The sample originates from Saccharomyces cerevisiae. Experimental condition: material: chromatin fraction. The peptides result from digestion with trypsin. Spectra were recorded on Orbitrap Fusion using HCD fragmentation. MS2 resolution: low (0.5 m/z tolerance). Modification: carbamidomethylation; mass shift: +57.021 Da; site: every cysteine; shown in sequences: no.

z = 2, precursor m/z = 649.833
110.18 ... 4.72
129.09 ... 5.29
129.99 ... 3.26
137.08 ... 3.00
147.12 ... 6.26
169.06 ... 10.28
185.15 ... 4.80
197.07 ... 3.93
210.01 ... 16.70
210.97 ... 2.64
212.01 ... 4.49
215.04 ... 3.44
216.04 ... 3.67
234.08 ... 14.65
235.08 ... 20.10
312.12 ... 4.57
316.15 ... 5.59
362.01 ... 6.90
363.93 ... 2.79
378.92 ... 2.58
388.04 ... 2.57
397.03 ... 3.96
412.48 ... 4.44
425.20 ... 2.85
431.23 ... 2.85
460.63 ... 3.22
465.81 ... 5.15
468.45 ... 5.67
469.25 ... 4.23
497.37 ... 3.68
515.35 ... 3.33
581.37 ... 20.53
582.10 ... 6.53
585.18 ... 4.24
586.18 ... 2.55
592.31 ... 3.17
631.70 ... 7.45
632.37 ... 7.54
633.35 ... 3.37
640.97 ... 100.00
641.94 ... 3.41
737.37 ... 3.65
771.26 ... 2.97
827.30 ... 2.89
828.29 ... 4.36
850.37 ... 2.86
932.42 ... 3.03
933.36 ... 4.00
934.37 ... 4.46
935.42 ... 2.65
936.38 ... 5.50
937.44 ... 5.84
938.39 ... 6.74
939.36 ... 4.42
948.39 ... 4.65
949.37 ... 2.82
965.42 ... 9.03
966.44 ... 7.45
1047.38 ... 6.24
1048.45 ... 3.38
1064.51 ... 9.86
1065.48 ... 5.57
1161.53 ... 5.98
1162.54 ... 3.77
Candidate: HPVDITESSVSK
Chance of being right: 99%
PTMs: none
Molecular formula: C55H91N15O21
Explained intensity: 52%
Bond coverage: 8 of 11
Protein match: TATA-binding protein-associated factor MOT1 (MOT1, P32333)
Protein positions: 218-229
Organism: Saccharomyces cerevisiae
Stretches of unproven order: T6-S9
Ions assigned:
| m/z | ion |
|---|---|
| 129.09 | y1-18 |
| 147.12 | y1 |
| 216.04 | y2-18 |
| 234.08 | y2 |
| 235.08 | b2 |
| 431.23 | b4-18 |
| 581.37 | y11^2 |
| 640.97 | p-18^2 |
| 737.37 | y7 |
| 850.37 | y8 |
| 938.39 | a9 |
| 965.42 | y9 |
| 966.44 | b9 |
| 1064.51 | y10 |
| 1065.48 | b10 |
| 1161.53 | y11 |
| 1162.54 | y11+i |